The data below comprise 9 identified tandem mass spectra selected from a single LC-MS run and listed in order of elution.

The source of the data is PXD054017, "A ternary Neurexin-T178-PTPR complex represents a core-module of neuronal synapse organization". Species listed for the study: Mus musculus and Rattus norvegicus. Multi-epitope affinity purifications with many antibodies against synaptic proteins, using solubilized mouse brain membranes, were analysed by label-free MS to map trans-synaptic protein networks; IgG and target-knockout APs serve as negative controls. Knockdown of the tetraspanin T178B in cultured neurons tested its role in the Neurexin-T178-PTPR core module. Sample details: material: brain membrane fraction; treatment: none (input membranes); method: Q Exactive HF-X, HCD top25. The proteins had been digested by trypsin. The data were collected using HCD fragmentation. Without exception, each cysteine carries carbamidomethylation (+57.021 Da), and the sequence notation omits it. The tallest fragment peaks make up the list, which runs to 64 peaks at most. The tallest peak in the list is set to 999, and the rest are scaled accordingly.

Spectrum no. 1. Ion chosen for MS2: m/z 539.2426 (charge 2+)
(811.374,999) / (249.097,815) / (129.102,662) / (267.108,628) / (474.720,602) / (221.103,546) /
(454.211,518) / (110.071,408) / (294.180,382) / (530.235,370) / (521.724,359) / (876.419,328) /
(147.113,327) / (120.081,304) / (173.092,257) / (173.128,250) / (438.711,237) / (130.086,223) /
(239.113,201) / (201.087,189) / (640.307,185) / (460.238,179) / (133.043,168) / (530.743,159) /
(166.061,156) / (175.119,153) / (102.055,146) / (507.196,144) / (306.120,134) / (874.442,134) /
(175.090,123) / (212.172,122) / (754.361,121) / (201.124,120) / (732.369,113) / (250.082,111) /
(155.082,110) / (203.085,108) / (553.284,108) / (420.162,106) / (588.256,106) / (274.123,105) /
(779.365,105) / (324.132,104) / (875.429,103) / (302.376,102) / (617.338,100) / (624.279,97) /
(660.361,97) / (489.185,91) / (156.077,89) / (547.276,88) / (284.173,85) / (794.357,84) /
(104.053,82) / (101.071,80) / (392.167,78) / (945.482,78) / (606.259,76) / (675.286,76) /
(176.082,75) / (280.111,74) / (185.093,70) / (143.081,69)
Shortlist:
  EHGNSVCFK, probability 99%
Elemental formula: C45H68N14O15S | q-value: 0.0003
Interpreted peaks: 147.113 -> y1; 294.180 -> y2; 454.211 -> y3; 553.284 -> y4; 640.307 -> y5; 754.361 -> y6; 811.374 -> y7; 474.720 -> y8^2; 267.108 -> b2; 324.132 -> b3; 624.279 -> b6; 129.102 -> y1-H2O; 130.086 -> y1-NH3; 794.357 -> y7-NH3; 249.097 -> b2-H2O; 306.120 -> b3-H2O; 420.162 -> b4-H2O; 507.196 -> b5-H2O; 606.259 -> b6-H2O; 102.055 -> a1; 239.113 -> a2; 530.235 -> p-H2O^2; 110.071 -> imm. H; 120.081 -> imm. F; 133.043 -> imm. C(cam); 530.743 -> p-H2O^2 isotope

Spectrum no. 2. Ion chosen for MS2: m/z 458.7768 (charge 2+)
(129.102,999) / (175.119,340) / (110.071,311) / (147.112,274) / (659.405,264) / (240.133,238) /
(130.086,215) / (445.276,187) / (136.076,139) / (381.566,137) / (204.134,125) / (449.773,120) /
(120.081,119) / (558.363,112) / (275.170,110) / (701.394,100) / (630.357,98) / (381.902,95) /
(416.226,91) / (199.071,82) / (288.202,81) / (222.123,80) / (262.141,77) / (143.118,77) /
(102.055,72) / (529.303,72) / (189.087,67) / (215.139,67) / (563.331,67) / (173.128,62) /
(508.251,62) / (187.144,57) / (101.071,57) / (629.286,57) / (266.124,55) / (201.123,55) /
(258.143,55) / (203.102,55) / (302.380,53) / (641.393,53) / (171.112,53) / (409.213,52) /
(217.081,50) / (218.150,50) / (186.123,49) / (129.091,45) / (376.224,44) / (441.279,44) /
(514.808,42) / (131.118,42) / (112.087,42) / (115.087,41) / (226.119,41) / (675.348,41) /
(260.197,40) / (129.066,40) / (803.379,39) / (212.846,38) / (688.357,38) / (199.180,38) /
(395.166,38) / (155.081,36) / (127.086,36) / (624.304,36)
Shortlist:
  EKTLGLAGK, probability 99%
Elemental formula: C40H73N11O13 | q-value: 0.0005
Interpreted peaks: 147.112 -> y1; 204.134 -> y2; 275.170 -> y3; 445.276 -> y5; 558.363 -> y6; 659.405 -> y7; 258.143 -> b2; 529.303 -> b5; 129.102 -> y1-H2O; 130.086 -> y1-NH3; 186.123 -> y2-H2O; 641.393 -> y7-H2O; 240.133 -> b2-H2O; 102.055 -> a1; 449.773 -> p-H2O^2

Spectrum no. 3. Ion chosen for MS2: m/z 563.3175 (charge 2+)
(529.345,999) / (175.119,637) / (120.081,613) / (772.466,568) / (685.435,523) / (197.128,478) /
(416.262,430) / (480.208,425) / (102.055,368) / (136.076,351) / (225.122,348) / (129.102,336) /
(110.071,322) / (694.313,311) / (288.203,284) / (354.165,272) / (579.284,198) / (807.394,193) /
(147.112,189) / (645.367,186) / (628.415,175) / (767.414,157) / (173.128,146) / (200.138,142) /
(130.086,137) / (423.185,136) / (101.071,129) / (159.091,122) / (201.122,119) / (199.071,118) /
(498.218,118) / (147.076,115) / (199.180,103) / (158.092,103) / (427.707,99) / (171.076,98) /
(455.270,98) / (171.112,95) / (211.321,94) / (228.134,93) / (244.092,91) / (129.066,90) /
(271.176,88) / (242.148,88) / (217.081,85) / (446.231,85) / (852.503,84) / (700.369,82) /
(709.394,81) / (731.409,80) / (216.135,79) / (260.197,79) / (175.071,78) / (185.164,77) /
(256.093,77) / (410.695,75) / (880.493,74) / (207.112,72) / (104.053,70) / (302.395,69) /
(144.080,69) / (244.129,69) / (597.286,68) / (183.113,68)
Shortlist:
  [Gln->pyro-Glu]-QLESGVLQIR, probability 99%
Elemental formula: C49H84N14O16 | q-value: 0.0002
Interpreted peaks: 175.119 -> y1; 288.203 -> y2; 416.262 -> y3; 529.345 -> y4; 628.415 -> y5; 685.435 -> y6; 772.466 -> y7; 225.122 -> b2; 354.165 -> b3; 498.218 -> b5; 597.286 -> b6; 158.092 -> y1-NH3; 271.176 -> y2-NH3; 207.112 -> b2-H2O; 423.185 -> b4-H2O; 480.208 -> b5-H2O; 197.128 -> a2; 199.071 -> internal-ES-H2O; 217.081 -> internal-ES; 242.148 -> internal-LQ; 244.129 -> internal-SGV; 101.071 -> imm. Q; 102.055 -> imm. E
Apparently also in the isolation window: ANRLPTNLLDQFER [z=3] - 455.270 -> b4; 579.284 -> y4; 694.313 -> y5; 767.414 -> b7; 807.394 -> y6; 880.493 -> b8

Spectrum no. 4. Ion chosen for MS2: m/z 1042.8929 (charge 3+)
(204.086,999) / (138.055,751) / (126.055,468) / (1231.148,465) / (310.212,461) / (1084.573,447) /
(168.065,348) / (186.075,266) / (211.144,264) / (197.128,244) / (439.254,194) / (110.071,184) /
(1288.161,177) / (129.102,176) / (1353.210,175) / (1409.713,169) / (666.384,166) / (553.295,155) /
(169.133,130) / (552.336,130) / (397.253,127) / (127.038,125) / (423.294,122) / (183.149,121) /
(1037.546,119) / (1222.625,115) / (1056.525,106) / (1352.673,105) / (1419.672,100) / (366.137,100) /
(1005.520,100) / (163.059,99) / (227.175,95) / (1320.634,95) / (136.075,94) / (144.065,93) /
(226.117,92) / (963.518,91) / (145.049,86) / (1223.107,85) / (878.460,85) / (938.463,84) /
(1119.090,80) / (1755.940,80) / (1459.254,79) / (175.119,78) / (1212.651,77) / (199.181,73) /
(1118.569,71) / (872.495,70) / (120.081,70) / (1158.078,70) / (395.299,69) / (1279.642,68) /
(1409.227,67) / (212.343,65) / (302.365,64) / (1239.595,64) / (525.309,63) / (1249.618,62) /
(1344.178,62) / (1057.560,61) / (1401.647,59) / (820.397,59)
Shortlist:
  IPVIENPQYFGITNSQLKPDTFVQHIK, probability 99%
Elemental formula: C145H224N36O41 | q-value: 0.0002
Interpreted peaks: 397.253 -> y3; 525.309 -> y4; 872.495 -> y7; 1084.573 -> y9; 1212.651 -> y10; 1755.940 -> y15; 878.460 -> y15^2; 963.518 -> y17^2; 1118.569 -> y19^2; 1231.148 -> y21^2; 1288.161 -> y22^2; 1352.673 -> y23^2; 1409.227 -> y24^2; 211.144 -> b2; 310.212 -> b3; 423.294 -> b4; 552.336 -> b5; 666.384 -> b6; 129.102 -> y1-H2O; 1222.625 -> y21-NH3^2; 1279.642 -> y22-NH3^2; 1344.178 -> y23-NH3^2; 1037.546 -> b9-NH3; 1119.090 -> b20-H2O^2; 183.149 -> a2; 395.299 -> a4; 439.254 -> internal-PVIE; 553.295 -> internal-PVIEN; 110.071 -> imm. H; 120.081 -> imm. F; 136.075 -> imm. Y; 1223.107 -> y21-NH3^2 isotope; 1409.713 -> y24^2 isotope

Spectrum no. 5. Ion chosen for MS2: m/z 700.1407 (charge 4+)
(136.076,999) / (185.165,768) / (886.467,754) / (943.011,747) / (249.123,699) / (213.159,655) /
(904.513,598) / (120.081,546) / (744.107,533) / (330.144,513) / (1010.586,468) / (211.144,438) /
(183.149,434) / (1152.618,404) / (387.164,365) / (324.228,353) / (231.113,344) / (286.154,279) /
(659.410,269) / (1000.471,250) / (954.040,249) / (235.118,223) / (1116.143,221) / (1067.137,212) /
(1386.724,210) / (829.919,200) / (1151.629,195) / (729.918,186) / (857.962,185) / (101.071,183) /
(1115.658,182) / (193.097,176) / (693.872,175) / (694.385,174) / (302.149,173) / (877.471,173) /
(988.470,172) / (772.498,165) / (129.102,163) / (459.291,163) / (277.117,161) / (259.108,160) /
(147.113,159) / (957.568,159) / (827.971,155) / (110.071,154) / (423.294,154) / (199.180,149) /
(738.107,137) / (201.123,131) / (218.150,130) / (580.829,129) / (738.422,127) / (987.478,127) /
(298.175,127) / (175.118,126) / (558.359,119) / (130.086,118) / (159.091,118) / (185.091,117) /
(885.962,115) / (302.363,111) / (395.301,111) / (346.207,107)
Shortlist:
  EFAGYPLLVPRPYHSLNAITVLQAK, probability 99%
Elemental formula: C132H205N33O34 | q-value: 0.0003
Interpreted peaks: 147.113 -> y1; 218.150 -> y2; 346.207 -> y3; 459.291 -> y4; 558.359 -> y5; 659.410 -> y6; 772.498 -> y7; 957.568 -> y9; 904.513 -> y16^2; 954.040 -> y17^2; 1010.586 -> y18^2; 1067.137 -> y19^2; 1115.658 -> y20^2; 744.107 -> y20^3; 277.117 -> b2; 129.102 -> y1-H2O; 130.086 -> y1-NH3; 201.123 -> y2-NH3; 259.108 -> b2-H2O; 330.144 -> b3-H2O; 387.164 -> b4-H2O; 249.123 -> a2; 183.149 -> internal-PL-CO; 185.165 -> internal-LV-CO; 211.144 -> internal-PL; 213.159 -> internal-LV; 324.228 -> internal-PLL; 423.294 -> internal-PLLV; 101.071 -> imm. Q; 110.071 -> imm. H; 120.081 -> imm. F; 136.076 -> imm. Y; 1116.143 -> y20^2 isotope

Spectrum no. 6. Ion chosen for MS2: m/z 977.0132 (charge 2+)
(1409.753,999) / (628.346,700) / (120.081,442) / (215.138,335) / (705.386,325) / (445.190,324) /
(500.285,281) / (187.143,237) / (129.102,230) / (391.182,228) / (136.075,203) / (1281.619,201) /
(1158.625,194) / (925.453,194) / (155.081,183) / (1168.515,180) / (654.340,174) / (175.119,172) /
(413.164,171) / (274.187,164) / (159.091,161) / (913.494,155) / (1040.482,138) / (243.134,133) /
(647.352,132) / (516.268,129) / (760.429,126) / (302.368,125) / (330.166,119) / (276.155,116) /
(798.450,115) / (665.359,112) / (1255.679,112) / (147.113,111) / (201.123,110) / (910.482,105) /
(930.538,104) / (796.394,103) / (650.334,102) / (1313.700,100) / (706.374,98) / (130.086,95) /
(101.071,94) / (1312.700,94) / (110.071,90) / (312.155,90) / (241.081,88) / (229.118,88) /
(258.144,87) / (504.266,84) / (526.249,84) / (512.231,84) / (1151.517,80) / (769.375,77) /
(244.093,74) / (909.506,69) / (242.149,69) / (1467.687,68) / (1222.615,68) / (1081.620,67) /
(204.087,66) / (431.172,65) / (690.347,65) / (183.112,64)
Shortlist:
  TLDDVPGPPMGILFPEVR, probability 99%
Elemental formula: C89H141N21O26S | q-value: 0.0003
Interpreted peaks: 175.119 -> y1; 274.187 -> y2; 500.285 -> y4; 647.352 -> y5; 760.429 -> y6; 930.538 -> y8; 1158.625 -> y10; 1255.679 -> y11; 628.346 -> y11^2; 1312.700 -> y12; 1409.753 -> y13; 705.386 -> y13^2; 215.138 -> b2; 330.166 -> b3; 445.190 -> b4; 913.494 -> y8-NH3; 312.155 -> b3-H2O; 526.249 -> b5-H2O; 187.143 -> a2; 155.081 -> internal-PG; 201.123 -> internal-LD-CO; 229.118 -> internal-LD; 120.081 -> imm. F; 1313.700 -> y12 isotope
Apparently also in the isolation window: EALSSWLQDGVDGFQFR [z=2] - 654.340 -> y5; 925.453 -> y8; 1040.482 -> y9; 1281.619 -> y11; 1467.687 -> y12

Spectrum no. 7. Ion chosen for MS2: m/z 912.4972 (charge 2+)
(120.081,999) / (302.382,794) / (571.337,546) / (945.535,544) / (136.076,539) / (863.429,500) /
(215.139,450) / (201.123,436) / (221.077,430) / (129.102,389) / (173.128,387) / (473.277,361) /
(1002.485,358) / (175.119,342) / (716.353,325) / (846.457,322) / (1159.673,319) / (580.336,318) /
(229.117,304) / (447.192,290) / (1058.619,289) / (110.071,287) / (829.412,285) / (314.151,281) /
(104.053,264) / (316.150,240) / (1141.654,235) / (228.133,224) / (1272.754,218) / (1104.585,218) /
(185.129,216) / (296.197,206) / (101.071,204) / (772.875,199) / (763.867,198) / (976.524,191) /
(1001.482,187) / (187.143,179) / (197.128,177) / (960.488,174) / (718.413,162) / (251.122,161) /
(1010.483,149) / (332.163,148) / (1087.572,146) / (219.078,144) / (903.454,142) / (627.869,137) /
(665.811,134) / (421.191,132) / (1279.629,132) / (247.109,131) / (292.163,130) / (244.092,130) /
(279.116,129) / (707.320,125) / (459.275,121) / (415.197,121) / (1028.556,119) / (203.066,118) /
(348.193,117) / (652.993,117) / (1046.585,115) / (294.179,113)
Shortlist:
  LAYKLEQVITLMSLDS, probability 99%
Elemental formula: C82H138N18O26S | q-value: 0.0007
Interpreted peaks: 221.077 -> y2; 421.191 -> y4; 185.129 -> b2; 348.193 -> b3; 718.413 -> b6; 846.457 -> b7; 945.535 -> b8; 473.277 -> b8^2; 1058.619 -> b9; 1159.673 -> b10; 580.336 -> b10^2; 1272.754 -> b11; 203.066 -> y2-H2O; 316.150 -> y3-H2O; 960.488 -> y9-H2O; 1141.654 -> b10-H2O; 571.337 -> b10-H2O^2; 627.869 -> b11-H2O^2; 314.151 -> internal-LMS-H2O; 332.163 -> internal-LMS; 447.192 -> internal-MSLD; 101.071 -> imm. Q; 104.053 -> imm. M; 136.076 -> imm. Y

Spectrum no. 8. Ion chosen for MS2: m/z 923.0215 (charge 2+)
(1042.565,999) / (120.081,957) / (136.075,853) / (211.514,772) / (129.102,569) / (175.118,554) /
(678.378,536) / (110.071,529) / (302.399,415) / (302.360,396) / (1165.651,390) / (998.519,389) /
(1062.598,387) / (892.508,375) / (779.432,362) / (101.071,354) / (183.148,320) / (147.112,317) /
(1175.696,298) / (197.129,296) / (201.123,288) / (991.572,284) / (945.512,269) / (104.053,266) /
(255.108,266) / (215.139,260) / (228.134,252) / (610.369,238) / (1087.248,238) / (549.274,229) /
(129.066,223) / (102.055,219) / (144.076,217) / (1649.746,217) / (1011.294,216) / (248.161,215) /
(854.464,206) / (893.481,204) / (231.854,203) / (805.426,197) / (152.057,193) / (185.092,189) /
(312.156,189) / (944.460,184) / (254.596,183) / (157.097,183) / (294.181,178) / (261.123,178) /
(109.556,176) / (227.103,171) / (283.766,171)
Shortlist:
  EAVQELLAVLTPFTSVK, probability 90%
Elemental formula: C85H141N19O26 | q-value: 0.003 | Protein: Serine/threonine-protein kinase 11-interacting protein (Stk11ip, Q3TAA7) | Position in protein: 629-645
Interpreted peaks: 147.112 -> y1; 678.378 -> y6; 779.432 -> y7; 892.508 -> y8; 991.572 -> y9; 1062.598 -> y10; 1175.696 -> y11; 854.464 -> b8; 129.102 -> y1-H2O; 102.055 -> a1; 101.071 -> imm. Q; 120.081 -> imm. F

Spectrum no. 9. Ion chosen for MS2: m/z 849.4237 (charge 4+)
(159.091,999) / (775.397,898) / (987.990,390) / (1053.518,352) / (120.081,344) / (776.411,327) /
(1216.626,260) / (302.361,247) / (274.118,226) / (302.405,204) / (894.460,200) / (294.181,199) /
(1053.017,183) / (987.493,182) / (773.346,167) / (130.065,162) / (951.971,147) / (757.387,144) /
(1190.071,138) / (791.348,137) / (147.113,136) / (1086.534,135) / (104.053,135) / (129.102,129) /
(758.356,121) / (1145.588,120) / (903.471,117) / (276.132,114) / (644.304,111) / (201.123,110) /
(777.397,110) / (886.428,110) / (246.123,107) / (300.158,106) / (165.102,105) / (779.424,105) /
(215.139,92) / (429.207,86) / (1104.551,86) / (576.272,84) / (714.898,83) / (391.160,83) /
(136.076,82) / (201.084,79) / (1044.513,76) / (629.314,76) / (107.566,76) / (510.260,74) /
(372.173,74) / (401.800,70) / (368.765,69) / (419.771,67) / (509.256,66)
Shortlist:
  FQDALESLLSWMADTEELVANQKPPSAEFK, probability 90%
Elemental formula: C152H232N36O50S | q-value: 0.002
Interpreted peaks: 147.113 -> y1; 294.181 -> y2; 775.397 -> y7; 1145.588 -> y10; 1216.626 -> y11; 714.898 -> y13^2; 779.424 -> y14^2; 894.460 -> y16^2; 951.971 -> y17^2; 987.493 -> y18^2; 1053.017 -> y19^2; 276.132 -> b2; 391.160 -> b3; 791.348 -> b7; 1104.551 -> b10; 129.102 -> y1-H2O; 757.387 -> y7-H2O; 758.356 -> y7-NH3; 1044.513 -> y19-NH3^2; 773.346 -> b7-H2O; 886.428 -> b8-H2O; 1086.534 -> b10-H2O; 201.084 -> internal-AE; 201.123 -> internal-SL; 246.123 -> internal-SW-CO; 274.118 -> internal-SW; 300.158 -> internal-DAL; 372.173 -> internal-EEL; 104.053 -> imm. M; 120.081 -> imm. F; 159.091 -> imm. W; 776.411 -> y7 isotope; 987.990 -> y18^2 isotope; 1053.518 -> y19^2 isotope